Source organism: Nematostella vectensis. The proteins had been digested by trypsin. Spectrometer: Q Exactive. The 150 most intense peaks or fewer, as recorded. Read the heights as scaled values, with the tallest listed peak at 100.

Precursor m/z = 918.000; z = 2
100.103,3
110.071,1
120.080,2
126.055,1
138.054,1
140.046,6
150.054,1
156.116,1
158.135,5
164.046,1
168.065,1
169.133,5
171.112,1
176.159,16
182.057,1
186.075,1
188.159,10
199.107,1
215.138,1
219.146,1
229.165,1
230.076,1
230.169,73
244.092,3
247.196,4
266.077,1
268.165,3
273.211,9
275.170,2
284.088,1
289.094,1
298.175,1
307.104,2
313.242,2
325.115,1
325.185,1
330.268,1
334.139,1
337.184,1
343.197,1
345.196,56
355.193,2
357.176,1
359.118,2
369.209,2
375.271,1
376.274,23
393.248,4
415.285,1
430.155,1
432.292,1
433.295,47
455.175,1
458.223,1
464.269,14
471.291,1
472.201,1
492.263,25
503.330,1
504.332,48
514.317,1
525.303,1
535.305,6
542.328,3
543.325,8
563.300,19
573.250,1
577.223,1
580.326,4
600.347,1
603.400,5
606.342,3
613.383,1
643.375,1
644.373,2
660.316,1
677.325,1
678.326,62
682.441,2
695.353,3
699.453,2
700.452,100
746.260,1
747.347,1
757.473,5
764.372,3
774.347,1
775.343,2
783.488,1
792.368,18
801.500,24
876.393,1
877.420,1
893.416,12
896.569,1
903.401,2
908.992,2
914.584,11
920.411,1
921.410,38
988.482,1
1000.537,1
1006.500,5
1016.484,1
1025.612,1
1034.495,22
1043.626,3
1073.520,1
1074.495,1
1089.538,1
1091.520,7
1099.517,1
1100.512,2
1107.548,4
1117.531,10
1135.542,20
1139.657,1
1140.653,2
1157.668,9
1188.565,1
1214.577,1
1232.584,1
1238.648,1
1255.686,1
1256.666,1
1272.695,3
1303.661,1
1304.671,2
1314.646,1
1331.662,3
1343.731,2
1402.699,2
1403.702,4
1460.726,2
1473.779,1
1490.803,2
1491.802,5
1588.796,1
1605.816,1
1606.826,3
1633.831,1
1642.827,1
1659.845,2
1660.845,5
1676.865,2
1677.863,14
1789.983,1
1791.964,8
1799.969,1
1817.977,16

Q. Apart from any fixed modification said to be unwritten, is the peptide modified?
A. Yes, the peptide has a TMT 6/10/11-plex tag on the N-terminus and a TMT 6/10/11-plex tag on K13.

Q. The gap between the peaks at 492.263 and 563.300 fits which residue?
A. The gap equals 71.037 and corresponds to alanine (A), which has a residue mass of 71.037.

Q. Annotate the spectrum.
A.
y1 376.274
y2 433.295
y3 504.332
y4 603.400
y5 700.452
y6 801.500
y7 914.584
y8 1043.626
y9 1157.668
y10 1272.695
y11 1343.731
y12 1490.803
b1 345.196
b2 492.263
b3 563.300
b4 678.326
b5 792.368
b6 921.410
b7 1034.495
b8 1135.542
b9 1232.584
b10 1331.662
b11 1402.699
y2-H2O 415.285
y6-H2O 783.488
y7-H2O 896.569
y8-H2O 1025.612
y9-H2O 1139.657
y12-NH3 1473.779
b4-H2O 660.316
b5-NH3 775.343
b6-H2O 903.401
b7-H2O 1016.484
b8-H2O 1117.531
b9-H2O 1214.577
b10-NH3 1314.646
a2 464.269
a3 535.305
a5 764.372
a6 893.416
a7 1006.500
a8 1107.548
a10 1303.661
precursor-H2O++ 908.992
internal-VA 171.112
internal-TP 199.107
internal-LT 215.138
internal-DN 230.076
internal-NE 244.092
internal-PVA 268.165
internal-TPV 298.175
internal-PVAG 325.185
internal-FAD 334.139
internal-NEL 357.176
internal-DNE 359.118
internal-TPVA 369.209
internal-ADNE 430.155
internal-NELT 458.223
internal-DNEL 472.201
Imm-F 120.080
cleaved tag 230.169

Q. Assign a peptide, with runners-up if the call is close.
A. [TMT6plex]-DFADNELTPVAGK[TMT6plex]
Estimated probability: 99%
Other contenders: none close